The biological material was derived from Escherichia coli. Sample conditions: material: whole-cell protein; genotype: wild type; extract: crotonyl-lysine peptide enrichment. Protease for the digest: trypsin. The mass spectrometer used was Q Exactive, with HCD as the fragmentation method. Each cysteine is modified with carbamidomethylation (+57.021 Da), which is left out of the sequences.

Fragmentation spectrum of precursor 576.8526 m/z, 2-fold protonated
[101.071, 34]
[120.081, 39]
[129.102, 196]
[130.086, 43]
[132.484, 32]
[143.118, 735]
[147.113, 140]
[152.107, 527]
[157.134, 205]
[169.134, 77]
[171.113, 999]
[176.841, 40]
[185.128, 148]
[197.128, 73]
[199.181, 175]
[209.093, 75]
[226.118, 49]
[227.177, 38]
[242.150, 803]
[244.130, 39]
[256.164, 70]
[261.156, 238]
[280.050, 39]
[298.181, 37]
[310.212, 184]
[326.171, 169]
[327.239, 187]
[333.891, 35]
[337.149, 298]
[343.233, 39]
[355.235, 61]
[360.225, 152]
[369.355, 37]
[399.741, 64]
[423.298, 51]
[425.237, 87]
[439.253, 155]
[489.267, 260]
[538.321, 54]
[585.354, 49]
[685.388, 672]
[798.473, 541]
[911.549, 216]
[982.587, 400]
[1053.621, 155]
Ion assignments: [(147.11, "y1 +K"), (261.16, "y2 +N"), (360.23, "y3 +V"), (489.27, "y4 +E"), (685.39, "y5 +K[Crotonyl]"), (798.47, "y6 +I"), (399.74, "y6²⁺"), (911.55, "y7 +L"), (982.59, "y8 +A"), (1053.62, "y9 +A"), (171.11, "b2 +VA"), (242.15, "b3 +A"), (355.24, "b4 +L"), (129.10, "y1-H2O"), (130.09, "y1-NH3"), (244.13, "y2-NH3"), (143.12, "a2"), (327.24, "a4"), (157.13, "internal AL-CO"), (185.13, "internal AL"), (199.18, "internal LI-CO"), (227.18, "internal LI"), (256.16, "internal AAL"), (310.21, "internal IK[Crotonyl]"), (326.17, "internal K[Crotonyl]E"), (423.30, "internal LIK[Crotonyl]"), (425.24, "internal K[Crotonyl]EV"), (439.25, "internal IK[Crotonyl]E"), (538.32, "internal IK[Crotonyl]EV")]
Match: VAALIK[Crotonyl]EVNK
Estimated confidence: very strong
Mods: crotonylation on K6
Molecular formula: C53H93N13O15
Calculated mass: 1151.6914 Da
Mass error: -0.7 ppm
Explained intensity: 83%
Cleavages seen: 9 of 9
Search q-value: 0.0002
Protein: Small ribosomal subunit protein bS16 (rpsP, P0A7T5)
Location: 71-80
Organism: Escherichia coli
Neutral mass: 1151.691 Da